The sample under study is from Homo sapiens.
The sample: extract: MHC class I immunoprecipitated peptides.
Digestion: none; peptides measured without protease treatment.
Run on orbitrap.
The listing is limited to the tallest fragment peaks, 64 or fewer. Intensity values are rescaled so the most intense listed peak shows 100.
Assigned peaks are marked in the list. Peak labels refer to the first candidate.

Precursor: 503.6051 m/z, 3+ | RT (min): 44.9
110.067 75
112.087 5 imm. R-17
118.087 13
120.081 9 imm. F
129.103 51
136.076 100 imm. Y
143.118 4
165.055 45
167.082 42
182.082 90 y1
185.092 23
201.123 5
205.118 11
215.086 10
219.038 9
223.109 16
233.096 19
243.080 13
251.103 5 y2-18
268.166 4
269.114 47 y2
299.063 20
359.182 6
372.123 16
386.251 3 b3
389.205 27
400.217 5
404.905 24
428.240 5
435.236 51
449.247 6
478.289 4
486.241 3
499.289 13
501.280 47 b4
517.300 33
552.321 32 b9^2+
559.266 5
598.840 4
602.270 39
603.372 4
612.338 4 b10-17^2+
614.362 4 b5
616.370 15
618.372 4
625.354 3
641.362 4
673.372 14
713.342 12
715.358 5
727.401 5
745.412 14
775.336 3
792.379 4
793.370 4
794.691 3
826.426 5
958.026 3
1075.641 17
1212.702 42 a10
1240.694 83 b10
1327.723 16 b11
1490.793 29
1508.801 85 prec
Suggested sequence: RTKDLSRVFHSY, 99%
Elemental formula: C67H105N21O19
Backbone bonds with an ion: 6 of 11
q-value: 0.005
Protein match: Threonylcarbamoyladenosine tRNA methylthiotransferase (CDKAL1, Q5VV42)
Neutral mass: 1507.793 Da